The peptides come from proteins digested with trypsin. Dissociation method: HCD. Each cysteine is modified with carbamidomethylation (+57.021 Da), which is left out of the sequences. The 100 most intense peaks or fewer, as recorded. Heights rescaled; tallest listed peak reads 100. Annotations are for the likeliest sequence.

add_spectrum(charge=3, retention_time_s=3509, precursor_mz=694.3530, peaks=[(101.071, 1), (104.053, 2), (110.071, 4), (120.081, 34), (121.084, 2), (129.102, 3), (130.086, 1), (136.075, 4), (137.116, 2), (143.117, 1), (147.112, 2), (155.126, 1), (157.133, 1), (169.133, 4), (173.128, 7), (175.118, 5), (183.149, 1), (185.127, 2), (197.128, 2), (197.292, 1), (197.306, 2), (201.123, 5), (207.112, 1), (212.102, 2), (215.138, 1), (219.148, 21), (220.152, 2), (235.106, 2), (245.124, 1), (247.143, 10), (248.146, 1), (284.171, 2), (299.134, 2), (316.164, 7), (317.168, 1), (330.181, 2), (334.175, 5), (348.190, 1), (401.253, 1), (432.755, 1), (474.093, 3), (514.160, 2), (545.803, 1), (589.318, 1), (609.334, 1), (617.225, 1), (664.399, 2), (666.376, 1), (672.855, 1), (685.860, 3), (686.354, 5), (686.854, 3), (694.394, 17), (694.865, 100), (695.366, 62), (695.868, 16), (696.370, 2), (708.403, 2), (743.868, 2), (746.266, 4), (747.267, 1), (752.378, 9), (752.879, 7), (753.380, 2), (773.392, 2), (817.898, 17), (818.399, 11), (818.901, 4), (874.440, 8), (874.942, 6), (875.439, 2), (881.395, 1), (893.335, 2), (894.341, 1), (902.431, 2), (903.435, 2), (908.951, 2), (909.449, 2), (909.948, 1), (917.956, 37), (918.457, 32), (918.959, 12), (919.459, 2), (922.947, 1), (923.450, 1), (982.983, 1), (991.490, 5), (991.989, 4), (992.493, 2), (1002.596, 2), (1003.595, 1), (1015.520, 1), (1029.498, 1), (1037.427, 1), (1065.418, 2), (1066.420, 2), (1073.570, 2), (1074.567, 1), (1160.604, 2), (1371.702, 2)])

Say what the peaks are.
[(175.118, "y1 +R"), (609.334, "y5"), (708.403, "y6 +V"), (432.755, "y7 2+ +R"), (545.803, "y9 2+ +PE"), (589.318, "y10 2+ +S"), (752.378, "y13 2+ +DPN"), (817.898, "y14 2+ +M"), (874.440, "y15 2+ +L"), (917.956, "y16 2+ +S"), (991.490, "y17 2+ +F"), (247.143, "b2 +VF"), (334.175, "b3 +S"), (245.124, "y2-NH3"), (1073.570, "y9-NH3"), (1160.604, "y10-NH3"), (1371.702, "y12-NH3"), (685.860, "y12-H2O 2+"), (686.354, "y12-NH3 2+"), (743.868, "y13-NH3 2+"), (908.951, "y16-H2O 2+"), (909.449, "y16-NH3 2+"), (982.983, "y17-NH3 2+"), (316.164, "b3-H2O"), (219.148, "a2"), (173.128, "internal SL-CO"), (201.123, "internal SL"), (207.112, "internal FS-CO"), (212.102, "internal PN"), (235.106, "internal FS"), (299.134, "internal PNS"), (330.181, "internal FSL-H2O"), (348.190, "internal FSL"), (104.053, "imm M"), (120.081, "imm F"), (121.084, "imm F iso1"), (220.152, "a2 iso1"), (248.146, "b2 iso1"), (317.168, "b3-H2O iso1"), (686.854, "y12-NH3 2+ iso1"), (752.879, "y13 2+ iso1"), (753.380, "y13 2+ iso2"), (818.399, "y14 2+ iso1"), (818.901, "y14 2+ iso2"), (874.942, "y15 2+ iso1"), (875.439, "y15 2+ iso2"), (909.948, "y16-NH3 2+ iso1"), (918.457, "y16 2+ iso1"), (918.959, "y16 2+ iso2"), (919.459, "y16 2+ iso3"), (991.989, "y17 2+ iso1"), (992.493, "y17 2+ iso2"), (1074.567, "y9-NH3 iso1")]

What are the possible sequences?
VFSLMDPNSPERVTFVSR, 0.99